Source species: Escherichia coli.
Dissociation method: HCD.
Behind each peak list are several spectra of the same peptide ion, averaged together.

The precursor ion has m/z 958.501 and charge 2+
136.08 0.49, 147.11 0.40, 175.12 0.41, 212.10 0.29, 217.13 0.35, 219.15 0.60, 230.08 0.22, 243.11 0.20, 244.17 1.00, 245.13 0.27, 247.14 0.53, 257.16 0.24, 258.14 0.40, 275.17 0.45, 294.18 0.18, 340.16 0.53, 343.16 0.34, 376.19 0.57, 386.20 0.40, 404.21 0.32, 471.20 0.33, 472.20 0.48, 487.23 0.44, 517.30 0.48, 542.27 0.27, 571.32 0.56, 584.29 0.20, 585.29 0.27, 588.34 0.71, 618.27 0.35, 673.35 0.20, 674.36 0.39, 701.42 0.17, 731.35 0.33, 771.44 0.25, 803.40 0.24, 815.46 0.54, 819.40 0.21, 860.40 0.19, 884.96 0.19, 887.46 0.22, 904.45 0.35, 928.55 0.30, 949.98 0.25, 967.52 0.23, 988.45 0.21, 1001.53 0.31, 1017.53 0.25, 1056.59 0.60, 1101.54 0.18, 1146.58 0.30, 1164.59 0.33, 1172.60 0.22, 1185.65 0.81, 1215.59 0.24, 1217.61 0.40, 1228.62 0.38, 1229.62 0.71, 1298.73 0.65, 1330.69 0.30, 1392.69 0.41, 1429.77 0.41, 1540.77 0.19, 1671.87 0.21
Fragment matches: 147.11 = y1 +K, 275.17 = y2 +Q, 404.21 = y3 +E, 517.30 = y4 +L, 588.34 = y5 +A, 701.42 = y6 +I, 815.46 = y7 +N, 928.55 = y8 +I, 1185.65 = y10 +EQ, 1298.73 = y11 +I, 1429.77 = y12 +M, 1671.87 = y14 +NQ, 884.96 = y15++ +P, 245.13 = b2 +FP, 487.23 = b4 +NQ, 618.27 = b5 +M, 731.35 = b6 +I, 860.40 = b7 +E, 988.45 = b8 +Q, 1101.54 = b9 +I, 1215.59 = b10 +N, 257.16 = y2-H2O, 258.14 = y2-NH3, 386.20 = y3-H2O, 217.13 = a2, 949.98 = p-NH3++, 212.10 = PN internal, 243.11 = NQ internal, 340.16 = PNQ internal, 471.20 = PNQM internal, 584.29 = PNQMI internal
Call: FPNQMIEQINIALEQK (confidence 0.99)
Modified residues: none | Molecular formula: C85H138N22O26S | Calculated mass: 1914.9873 Da | Matched intensity: 47% | Backbone bonds with an ion: 14 of 15 | Residues the ladder does not order: N3-Q4